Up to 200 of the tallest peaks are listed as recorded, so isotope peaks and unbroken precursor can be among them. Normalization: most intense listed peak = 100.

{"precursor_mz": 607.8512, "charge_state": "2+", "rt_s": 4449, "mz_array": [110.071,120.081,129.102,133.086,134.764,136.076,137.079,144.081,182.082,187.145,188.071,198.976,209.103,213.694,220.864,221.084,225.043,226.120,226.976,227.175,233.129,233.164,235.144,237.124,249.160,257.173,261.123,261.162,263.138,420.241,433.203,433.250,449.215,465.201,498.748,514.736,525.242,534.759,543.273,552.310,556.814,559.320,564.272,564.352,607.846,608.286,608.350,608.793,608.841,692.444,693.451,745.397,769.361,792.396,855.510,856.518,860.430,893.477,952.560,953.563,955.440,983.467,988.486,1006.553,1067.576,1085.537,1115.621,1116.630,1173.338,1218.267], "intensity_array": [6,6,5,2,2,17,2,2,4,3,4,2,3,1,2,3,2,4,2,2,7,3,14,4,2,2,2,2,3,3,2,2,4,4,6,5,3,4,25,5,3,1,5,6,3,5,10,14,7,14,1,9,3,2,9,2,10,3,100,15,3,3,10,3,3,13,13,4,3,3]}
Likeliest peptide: VYPYKLYRL 0.99
Mods: none
Formula: C61H91N13O13
Error: +1.6 ppm
Matched intensity: 47%
Bonds covered: 5 of 8
Protein's organism: Homo sapiens
Measured neutral mass: 1213.688 Da
What each peak is: 952.560 = y7, 136.076 = Y immonium, 953.563 = y7 isotope, 692.444 = y5, 235.144 = a2, 1115.621 = y8, 855.510 = y6, 233.129 = int(YP-CO), 564.352 = y4, 1116.630 = y8 isotope, 607.846 = precursor^2, 263.138 = b2, 856.518 = y6 isotope, 261.123 = int(YP), 137.079 = Y immonium isotope, 693.451 = y5 isotope
Probably mixed in: MPQDWDRVVA (2+), giving 559.320 = y5, 745.397 = y6, 860.430 = y7, 988.486 = y8, 1085.537 = y9

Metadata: In terms of species, the sample is from Homo sapiens. Sample conditions: material: primary tumor tissue (colon); clinical group: colorectal adenocarcinoma; extract: HLA class I peptides (W6/32 immunoprecipitation). The spectra come from peptides that were not subjected to protease digestion. Data were collected on Orbitrap Ascend.